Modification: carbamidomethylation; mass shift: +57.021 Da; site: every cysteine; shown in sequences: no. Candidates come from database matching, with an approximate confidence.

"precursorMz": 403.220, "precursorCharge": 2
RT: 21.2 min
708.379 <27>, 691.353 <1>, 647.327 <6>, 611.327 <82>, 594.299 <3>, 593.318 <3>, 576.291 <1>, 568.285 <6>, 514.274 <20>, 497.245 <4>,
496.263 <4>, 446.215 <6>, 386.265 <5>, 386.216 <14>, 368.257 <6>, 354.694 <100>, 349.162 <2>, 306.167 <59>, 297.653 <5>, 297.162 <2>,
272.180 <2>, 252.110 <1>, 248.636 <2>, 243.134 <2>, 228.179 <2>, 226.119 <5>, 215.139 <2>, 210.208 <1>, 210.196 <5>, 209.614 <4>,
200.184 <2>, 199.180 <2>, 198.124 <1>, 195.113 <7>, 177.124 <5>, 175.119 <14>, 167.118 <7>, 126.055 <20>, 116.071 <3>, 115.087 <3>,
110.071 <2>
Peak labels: y1+ 175.12 | y4+ 386.22 | y5+ 514.27 | y6+ 611.33 | y6++ 306.17 | y7+ 708.38 | y7++ 354.69 | b2+ 195.11 | y5-NH3+ 497.25 | y6-NH3+ 594.30 | y6-NH3++ 297.65 | y7-NH3+ 691.35 | a2+ 167.12 | int(PQ-CO) 198.12 | int(PQ) 226.12
Leading candidate: PPPQGGPR 95%
Modified residues: none | Theoretical neutral mass: 804.4242 Da | Bond coverage: 5 of 7 | Organism: Homo sapiens | Residues the ladder does not order: G5-P7

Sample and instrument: Material from Homo sapiens was analysed. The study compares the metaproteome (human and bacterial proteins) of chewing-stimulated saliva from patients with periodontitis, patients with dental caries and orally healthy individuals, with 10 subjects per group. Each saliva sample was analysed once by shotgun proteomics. Experimental condition: material: stimulated saliva; extract: LysC and trypsin digest; method: nano-LC C18 reversed phase, Q Exactive HF, top12 DDA HCD. The protease used was trypsin. The fragments were produced by HCD.